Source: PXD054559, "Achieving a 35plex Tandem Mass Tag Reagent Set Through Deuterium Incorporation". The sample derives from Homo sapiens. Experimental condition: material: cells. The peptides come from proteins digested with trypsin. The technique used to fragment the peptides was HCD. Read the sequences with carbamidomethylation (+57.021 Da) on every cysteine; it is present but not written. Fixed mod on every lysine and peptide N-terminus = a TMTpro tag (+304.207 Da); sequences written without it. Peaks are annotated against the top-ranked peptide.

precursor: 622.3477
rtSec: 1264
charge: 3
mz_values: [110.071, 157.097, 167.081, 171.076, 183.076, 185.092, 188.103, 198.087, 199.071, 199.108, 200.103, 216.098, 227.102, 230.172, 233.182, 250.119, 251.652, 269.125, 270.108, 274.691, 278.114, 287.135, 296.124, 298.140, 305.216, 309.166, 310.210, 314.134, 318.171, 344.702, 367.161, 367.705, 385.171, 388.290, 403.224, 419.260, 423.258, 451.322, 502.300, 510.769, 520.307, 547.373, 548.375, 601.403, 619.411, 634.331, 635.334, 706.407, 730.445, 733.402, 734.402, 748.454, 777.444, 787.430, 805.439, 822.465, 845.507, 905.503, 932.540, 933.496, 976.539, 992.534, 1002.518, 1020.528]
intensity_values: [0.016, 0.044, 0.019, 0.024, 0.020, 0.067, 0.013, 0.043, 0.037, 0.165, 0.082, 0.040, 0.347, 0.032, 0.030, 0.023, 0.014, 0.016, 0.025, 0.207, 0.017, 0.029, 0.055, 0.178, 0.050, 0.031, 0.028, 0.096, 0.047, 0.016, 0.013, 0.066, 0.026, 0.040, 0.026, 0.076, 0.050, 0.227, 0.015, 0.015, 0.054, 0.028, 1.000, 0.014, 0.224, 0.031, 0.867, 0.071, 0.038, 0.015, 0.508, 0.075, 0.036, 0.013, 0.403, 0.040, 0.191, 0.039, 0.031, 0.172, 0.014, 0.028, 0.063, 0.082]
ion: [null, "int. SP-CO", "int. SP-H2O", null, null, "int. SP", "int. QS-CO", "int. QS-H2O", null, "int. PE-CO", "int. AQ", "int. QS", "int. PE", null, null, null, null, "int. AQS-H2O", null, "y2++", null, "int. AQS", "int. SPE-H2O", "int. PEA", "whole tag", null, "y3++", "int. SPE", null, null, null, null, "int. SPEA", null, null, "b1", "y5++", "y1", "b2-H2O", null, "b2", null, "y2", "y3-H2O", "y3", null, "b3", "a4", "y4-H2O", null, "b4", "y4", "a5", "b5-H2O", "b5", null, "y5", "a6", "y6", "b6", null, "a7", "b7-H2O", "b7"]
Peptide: NTDVAQSPEAPK - very high, 99%
Mods: only the fixed ones; Calculated mass: 1864.0187 Da; Precursor error: +1.4 ppm; Cleavages seen: 11 of 11; From protein: Ribosome-binding protein 1 (RRBP1, Q9P2E9); Stretches of unproven order: none